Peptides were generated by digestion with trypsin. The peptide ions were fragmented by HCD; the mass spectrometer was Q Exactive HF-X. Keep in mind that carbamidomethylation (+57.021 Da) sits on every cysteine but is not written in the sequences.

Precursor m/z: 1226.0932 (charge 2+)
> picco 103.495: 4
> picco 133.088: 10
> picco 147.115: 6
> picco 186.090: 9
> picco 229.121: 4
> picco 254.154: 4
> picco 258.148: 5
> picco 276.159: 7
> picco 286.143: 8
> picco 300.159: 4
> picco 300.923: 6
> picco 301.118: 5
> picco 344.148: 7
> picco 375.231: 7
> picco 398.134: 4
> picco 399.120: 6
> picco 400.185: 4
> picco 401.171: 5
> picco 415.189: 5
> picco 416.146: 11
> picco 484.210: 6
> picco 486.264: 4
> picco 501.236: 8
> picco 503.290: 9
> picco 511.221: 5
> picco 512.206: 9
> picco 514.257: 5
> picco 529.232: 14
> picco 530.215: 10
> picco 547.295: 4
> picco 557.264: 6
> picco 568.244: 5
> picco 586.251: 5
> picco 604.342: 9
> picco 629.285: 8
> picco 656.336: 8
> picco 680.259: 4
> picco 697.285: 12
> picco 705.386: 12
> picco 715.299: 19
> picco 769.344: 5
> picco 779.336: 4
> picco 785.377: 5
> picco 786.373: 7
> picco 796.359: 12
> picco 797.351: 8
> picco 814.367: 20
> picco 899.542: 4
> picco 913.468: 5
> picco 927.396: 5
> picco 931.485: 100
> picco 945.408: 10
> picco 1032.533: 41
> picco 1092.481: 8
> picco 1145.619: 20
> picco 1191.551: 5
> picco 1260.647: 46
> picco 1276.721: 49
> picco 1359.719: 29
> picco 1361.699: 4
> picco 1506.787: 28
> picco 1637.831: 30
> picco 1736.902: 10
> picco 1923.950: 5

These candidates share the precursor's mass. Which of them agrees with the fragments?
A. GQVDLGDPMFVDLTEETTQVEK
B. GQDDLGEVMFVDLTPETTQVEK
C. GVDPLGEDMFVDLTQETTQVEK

B; GQDDLGEVMFVDLTPETTQVEK. A count of matched b and y ions gives 8 for A, 24 for B and 6 for C.

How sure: 0.90
Peak assignments: 147.115 [y1], 186.090 [b2], 229.121 [int. DL], 258.148 [y2-H2O], 276.159 [y2], 286.143 [int. DLG], 300.159 [int. LGE], 301.118 [b3], 344.148 [int. DDL], 375.231 [y3], 398.134 [b4-H2O], 399.120 [b4-NH3], 401.171 [int. DDLG], 415.189 [int. DLGE], 416.146 [b4], 486.264 [y4-NH3], 501.236 [a5], 503.290 [y4], 511.221 [b5-H2O], 512.206 [b5-NH3], 529.232 [b5], 557.264 [int. PETTQ], 568.244 [b6-H2O], 586.251 [b6], 604.342 [y5], 656.336 [int. PETTQV], 697.285 [b7-H2O], 705.386 [y6], 715.299 [b7], 786.373 [a8], 796.359 [b8-H2O], 814.367 [b8], 913.468 [y8-H2O], 927.396 [b9-H2O], 931.485 [y8], 945.408 [b9], 1032.533 [y9], 1092.481 [b10], 1145.619 [y10], 1191.551 [b11], 1260.647 [y11], 1359.719 [y12], 1506.787 [y13], 1637.831 [y14], 1736.902 [y15]